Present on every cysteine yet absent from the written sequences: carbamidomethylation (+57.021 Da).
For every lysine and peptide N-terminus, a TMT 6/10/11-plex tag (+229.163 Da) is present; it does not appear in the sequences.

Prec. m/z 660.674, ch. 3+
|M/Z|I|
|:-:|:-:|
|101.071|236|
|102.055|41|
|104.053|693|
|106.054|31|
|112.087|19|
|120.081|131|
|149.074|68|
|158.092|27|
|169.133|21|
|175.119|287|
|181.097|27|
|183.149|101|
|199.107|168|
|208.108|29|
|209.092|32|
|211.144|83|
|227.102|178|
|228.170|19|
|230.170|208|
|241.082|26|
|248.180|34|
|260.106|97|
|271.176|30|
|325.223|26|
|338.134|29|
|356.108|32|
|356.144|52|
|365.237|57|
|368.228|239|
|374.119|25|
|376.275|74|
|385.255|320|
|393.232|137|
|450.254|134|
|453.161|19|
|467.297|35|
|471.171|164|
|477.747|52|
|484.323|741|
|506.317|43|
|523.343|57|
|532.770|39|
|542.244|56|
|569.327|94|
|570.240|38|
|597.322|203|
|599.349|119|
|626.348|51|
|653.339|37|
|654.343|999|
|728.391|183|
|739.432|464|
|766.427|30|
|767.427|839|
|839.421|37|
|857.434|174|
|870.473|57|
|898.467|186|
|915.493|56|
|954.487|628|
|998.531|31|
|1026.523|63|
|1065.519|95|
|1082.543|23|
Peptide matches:
#1 YGFGLMQPEEDVPIR | 99%
Mods: only the fixed ones
Formula: C87[13C]4H139N20[15N]O26S
Bond coverage: 13 of 14
Organism: Mus musculus
Order not fixed by the main ion series: P13-I14
Ion assignments: 101.07 [imm Q], 102.06 [imm E], 104.05 [imm M], 112.09 [imm R-NH3], 120.08 [imm F], 158.09 [y1-NH3], 175.12 [y1], 183.15 [internal PI-CO], 199.11 [internal PE-CO], 209.09 [internal PE-H2O], 211.14 [internal PI], 227.10 [internal PE], 230.17 [whole tag], 260.11 [internal MQ], 271.18 [y2-NH3], 338.13 [internal PEE-H2O], 356.11 [internal EED-H2O], 356.14 [internal PEE], 365.24 [a1], 368.23 [y3-NH3], 374.12 [internal EED], 385.26 [y3], 393.23 [b1], 450.25 [b2], 467.30 [y4-NH3], 471.17 [internal PEED], 477.75 [y8²⁺], 484.32 [y4], 532.77 [y9-H2O²⁺], 569.33 [a3], 570.24 [internal PEEDV], 597.32 [b3], 599.35 [y5], 626.35 [a4], 654.34 [b4], 728.39 [y6], 739.43 [a5], 767.43 [b5], 839.42 [y7-H2O], 857.43 [y7], 870.47 [a6], 898.47 [b6], 954.49 [y8], 998.53 [a7], 1026.52 [b7], 1065.52 [y9-NH3], 1082.54 [y9]

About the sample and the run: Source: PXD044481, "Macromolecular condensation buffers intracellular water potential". This sample is of Mus musculus origin. Recorded for this sample: material: primary lung fibroblasts; tmt channels: control, hypoosmotic, hyperosmotic, low temperature, high temperature (duplicates) mixed in one run. Digestion: trypsin. Instrument used: Q Exactive. Fragmentation used: HCD.